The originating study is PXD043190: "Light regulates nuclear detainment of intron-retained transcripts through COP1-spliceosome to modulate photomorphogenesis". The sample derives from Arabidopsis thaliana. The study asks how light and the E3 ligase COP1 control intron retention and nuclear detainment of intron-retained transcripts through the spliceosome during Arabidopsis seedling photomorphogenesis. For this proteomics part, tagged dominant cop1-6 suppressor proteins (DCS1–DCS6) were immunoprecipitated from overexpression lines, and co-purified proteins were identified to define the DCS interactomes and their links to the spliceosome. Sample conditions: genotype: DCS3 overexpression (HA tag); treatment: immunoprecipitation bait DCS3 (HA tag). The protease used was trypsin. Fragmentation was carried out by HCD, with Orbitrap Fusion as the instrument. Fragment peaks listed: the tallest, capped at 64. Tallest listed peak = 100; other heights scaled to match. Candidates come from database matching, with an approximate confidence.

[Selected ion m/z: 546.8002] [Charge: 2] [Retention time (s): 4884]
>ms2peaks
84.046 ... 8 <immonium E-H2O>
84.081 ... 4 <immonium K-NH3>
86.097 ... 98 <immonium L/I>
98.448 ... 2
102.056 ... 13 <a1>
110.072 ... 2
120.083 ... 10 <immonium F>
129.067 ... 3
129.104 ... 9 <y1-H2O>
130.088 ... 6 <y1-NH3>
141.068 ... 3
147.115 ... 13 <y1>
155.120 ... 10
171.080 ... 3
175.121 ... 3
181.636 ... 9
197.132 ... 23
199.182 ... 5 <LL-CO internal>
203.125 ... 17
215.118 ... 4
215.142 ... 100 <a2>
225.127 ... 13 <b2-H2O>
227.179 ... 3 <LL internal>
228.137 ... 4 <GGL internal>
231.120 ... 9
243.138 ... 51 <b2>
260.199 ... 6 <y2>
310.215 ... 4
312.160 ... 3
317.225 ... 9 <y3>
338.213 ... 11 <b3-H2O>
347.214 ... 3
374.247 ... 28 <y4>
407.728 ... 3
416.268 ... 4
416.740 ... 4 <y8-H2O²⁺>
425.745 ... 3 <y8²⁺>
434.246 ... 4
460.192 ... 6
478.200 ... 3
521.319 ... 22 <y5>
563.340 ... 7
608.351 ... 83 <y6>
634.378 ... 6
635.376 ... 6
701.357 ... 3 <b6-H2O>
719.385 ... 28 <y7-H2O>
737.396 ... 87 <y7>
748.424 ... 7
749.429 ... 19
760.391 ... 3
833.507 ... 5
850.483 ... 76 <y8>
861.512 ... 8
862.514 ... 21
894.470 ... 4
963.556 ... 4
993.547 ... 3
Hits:
* ELLESFGGLK: 0.99
Elemental formula: C50H81N11O16 | Precursor mass error: -0.4 ppm | Share of listed intensity explained: 77% | Cleavages seen: 8 of 9 | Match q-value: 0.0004 | Residues whose order the peaks leave open: E1-L2
Apparently also in the isolation window: VMINAFAIGR, 2+, precursor 546.30. Ions: 175.121 y1 | 231.120 b2 | 416.268 y4 | 563.340 y5 | 634.378 y6 | 748.424 y7 | 861.512 y8